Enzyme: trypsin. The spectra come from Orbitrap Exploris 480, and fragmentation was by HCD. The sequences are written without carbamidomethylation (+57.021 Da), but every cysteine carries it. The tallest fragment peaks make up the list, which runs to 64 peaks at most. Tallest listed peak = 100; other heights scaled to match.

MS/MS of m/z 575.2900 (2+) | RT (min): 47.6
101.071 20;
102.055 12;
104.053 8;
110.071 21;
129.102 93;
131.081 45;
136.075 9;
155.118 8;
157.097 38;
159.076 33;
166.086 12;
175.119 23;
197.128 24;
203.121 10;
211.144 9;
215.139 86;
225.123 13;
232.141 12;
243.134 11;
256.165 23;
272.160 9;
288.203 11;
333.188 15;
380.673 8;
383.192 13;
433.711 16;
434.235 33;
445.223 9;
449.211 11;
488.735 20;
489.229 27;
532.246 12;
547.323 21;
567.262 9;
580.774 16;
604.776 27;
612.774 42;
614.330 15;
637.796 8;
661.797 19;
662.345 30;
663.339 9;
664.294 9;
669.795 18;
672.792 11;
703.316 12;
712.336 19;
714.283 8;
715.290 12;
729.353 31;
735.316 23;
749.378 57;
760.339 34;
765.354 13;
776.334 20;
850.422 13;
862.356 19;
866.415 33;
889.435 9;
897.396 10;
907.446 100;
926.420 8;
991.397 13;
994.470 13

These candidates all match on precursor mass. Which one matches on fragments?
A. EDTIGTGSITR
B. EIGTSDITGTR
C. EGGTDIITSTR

B; EIGTSDITGTR. Matches among the b and y ions: 1 for A, 9 for B and 1 for C.

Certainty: confident, 99%
Annotation: 907.446 -> y9; 215.139 -> a2; 749.378 -> y7; 434.235 -> y4; 662.345 -> y6; 175.119 -> y1; 547.323 -> y5; 333.188 -> y3; 850.422 -> y8; 225.123 -> b2-H2O; 383.192 -> b4-H2O; 102.055 -> a1; 243.134 -> b2; 272.160 -> a3; 889.435 -> y9-H2O; 445.223 -> y9-H2O(2+)
Likely interfering peptide: GVVM(+15.99)NPVDHPMGGGEGR (3+, m/z 575.60): 157.097 -> b2; 232.141 -> y2; 256.165 -> b3; 532.246 -> y6; 760.339 -> y8; 897.396 -> y9